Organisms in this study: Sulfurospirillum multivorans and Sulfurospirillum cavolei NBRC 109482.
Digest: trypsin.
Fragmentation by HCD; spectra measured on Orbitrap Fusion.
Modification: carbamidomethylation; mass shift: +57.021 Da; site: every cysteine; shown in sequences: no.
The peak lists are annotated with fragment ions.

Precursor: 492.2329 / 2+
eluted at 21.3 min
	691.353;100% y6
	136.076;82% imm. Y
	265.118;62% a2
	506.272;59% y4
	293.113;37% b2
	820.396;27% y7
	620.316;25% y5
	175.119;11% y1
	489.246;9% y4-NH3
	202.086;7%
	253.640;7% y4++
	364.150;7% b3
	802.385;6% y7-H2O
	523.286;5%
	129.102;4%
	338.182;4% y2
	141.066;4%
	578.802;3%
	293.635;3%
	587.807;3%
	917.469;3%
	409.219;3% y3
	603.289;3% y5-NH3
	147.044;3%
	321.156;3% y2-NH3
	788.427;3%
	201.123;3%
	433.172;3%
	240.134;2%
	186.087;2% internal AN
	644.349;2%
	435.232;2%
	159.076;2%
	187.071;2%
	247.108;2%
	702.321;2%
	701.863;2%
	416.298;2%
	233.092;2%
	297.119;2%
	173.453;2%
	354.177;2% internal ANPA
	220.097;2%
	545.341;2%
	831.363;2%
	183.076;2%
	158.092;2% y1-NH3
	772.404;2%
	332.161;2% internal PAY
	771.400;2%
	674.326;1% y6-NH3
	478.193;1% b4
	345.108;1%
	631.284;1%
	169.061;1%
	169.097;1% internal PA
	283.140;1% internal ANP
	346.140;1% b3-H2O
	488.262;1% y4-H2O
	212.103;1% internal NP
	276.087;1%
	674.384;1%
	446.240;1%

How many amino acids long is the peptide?
The peptide has 8 residues.

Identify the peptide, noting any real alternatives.
YEANPAYR - 0.99
Likely co-fragmented peptide: ADIEKENEELKR/3 at m/z 491.92, with 187.071 (b2) | 416.298 (y3) | 545.341 (y4) | 674.384 (y5) | 788.427 (y6) | 917.469 (y7)